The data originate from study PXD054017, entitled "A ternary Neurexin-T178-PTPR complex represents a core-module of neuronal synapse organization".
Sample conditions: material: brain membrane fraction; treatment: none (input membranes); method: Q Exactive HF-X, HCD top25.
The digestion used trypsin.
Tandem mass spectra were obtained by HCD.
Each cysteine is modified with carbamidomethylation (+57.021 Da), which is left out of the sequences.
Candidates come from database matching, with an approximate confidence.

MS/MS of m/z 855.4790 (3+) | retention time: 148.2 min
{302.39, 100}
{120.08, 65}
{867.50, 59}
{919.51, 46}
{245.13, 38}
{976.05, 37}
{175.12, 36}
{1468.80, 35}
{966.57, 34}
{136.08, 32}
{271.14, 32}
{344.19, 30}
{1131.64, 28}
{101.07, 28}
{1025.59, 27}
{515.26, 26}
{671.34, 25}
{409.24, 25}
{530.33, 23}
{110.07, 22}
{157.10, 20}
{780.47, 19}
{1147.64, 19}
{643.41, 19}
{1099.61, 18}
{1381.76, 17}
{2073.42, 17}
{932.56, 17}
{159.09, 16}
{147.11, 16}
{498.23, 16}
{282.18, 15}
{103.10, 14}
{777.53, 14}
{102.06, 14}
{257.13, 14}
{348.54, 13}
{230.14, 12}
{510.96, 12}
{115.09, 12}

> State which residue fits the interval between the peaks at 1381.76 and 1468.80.
Peak-to-peak difference 87.04; matches serine (S), residue mass 87.03.

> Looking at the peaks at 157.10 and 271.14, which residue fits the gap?
Taking the difference yields 114.04, in agreement with asparagine (N), residue mass 114.04.

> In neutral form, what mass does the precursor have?
The calculation (m/z − 1.00728) × 3 returns 2563.415 Da.

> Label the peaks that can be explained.
175.12: y1 +R | 530.33: y4 +LLE | 643.41: y5 +L | 780.47: y6 +H | 867.50: y7 +S | 966.57: y8 +V | 1381.76: y12 | 1468.80: y13 +S | 919.51: y16++ +LQQ | 976.05: y17++ +L | 1025.59: y18++ +V | 1147.64: y20++ +PF | 157.10: b2 +VG | 271.14: b3 +N | 515.26: b5 +PF | 498.23: b5-NH3 | 245.13: internal PF | 257.13: internal QQ | 344.19: internal PFV | 101.07: Imm-Q | 102.06: Imm-E | 110.07: Imm-H | 120.08: Imm-F

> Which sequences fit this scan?
VGNPFVLLQQSSSQLVSHLLLER [very high]

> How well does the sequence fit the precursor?
By calculation the m/z is 855.4780, which means an error of +1.1 ppm.

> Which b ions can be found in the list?
b2, b3 and b5.